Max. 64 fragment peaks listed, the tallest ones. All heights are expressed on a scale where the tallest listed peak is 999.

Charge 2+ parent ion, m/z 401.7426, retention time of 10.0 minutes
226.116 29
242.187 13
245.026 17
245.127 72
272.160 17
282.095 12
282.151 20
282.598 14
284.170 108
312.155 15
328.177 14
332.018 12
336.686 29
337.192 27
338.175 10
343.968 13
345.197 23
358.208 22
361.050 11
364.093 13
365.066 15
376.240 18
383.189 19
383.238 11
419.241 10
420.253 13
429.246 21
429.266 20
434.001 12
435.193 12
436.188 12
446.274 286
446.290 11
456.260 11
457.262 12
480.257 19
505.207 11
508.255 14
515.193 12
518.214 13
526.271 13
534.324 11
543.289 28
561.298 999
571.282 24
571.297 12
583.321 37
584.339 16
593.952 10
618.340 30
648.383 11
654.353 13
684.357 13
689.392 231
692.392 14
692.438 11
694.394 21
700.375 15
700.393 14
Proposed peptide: LKDAISR
Conf.: high
Calculated mass: 801.4709 Da
Explained intensity: 68%
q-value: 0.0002
Protein match: Uncharacterized protein (BruAb2_0404, Q578V1)
Organism: Brucella abortus
Order not fixed by the main ion series: A4-R7
Annotated peaks:
226.116 29 unassigned
242.187 13 b2
245.026 17 unassigned
245.127 72 y2-NH3
272.160 17 internal AIS
282.095 12 unassigned
282.151 20 unassigned
282.598 14 unassigned
284.170 108 unassigned
312.155 15 unassigned
328.177 14 unassigned
332.018 12 unassigned
336.686 29 y6-NH3^2
337.192 27 unassigned
338.175 10 unassigned
343.968 13 unassigned
345.197 23 y6^2
358.208 22 y3-NH3
361.050 11 unassigned
364.093 13 unassigned
365.066 15 unassigned
376.240 18 unassigned
383.189 19 unassigned
383.238 11 unassigned
419.241 10 unassigned
420.253 13 unassigned
429.246 21 y4-NH3
429.266 20 unassigned
434.001 12 unassigned
435.193 12 unassigned
436.188 12 unassigned
446.274 286 y4
446.290 11 unassigned
456.260 11 unassigned
457.262 12 unassigned
480.257 19 unassigned
505.207 11 unassigned
508.255 14 unassigned
515.193 12 unassigned
518.214 13 unassigned
526.271 13 unassigned
534.324 11 unassigned
543.289 28 y5-H2O
561.298 999 y5
571.282 24 unassigned
571.297 12 unassigned
583.321 37 unassigned
584.339 16 unassigned
593.952 10 unassigned
618.340 30 unassigned
648.383 11 unassigned
654.353 13 unassigned
684.357 13 unassigned
689.392 231 y6
692.392 14 unassigned
692.438 11 unassigned
694.394 21 unassigned
700.375 15 unassigned
700.393 14 unassigned

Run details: The biological material was derived from Brucella abortus. The sample: material: cell lysate; extract: Strep-tag affinity pull-down of MpcA (MagStrep XT beads). Protease for the digest: trypsin. Analysis was carried out on timsTOF Pro.